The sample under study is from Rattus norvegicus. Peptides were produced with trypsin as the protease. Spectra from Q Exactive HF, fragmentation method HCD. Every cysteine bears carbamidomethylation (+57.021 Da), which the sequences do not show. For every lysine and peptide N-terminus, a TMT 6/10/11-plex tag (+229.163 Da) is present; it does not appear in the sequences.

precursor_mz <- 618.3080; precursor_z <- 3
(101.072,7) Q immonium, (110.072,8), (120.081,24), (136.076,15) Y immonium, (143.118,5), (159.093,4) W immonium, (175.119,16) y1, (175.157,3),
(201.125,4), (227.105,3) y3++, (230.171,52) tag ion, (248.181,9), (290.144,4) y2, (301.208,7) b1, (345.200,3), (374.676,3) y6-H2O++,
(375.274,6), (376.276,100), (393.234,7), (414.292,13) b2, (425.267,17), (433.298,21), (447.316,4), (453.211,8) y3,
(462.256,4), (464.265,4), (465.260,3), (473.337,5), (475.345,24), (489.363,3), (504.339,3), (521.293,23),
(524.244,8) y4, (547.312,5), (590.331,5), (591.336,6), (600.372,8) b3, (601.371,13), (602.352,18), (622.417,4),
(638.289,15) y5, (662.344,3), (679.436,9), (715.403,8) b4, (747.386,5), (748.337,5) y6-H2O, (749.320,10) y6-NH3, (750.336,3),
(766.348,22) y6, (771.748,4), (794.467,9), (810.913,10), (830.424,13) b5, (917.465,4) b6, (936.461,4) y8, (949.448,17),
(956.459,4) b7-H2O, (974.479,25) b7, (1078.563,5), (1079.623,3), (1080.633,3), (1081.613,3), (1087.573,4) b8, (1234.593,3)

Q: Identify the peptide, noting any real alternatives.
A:
1. ALWDDSGIQNAYDR, probability 0.99

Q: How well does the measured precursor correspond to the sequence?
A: The calculated value is m/z 618.3058, and the resulting error is +3.6 ppm.

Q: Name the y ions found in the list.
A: y1, y2, y3, y4, y5, y6 and y8.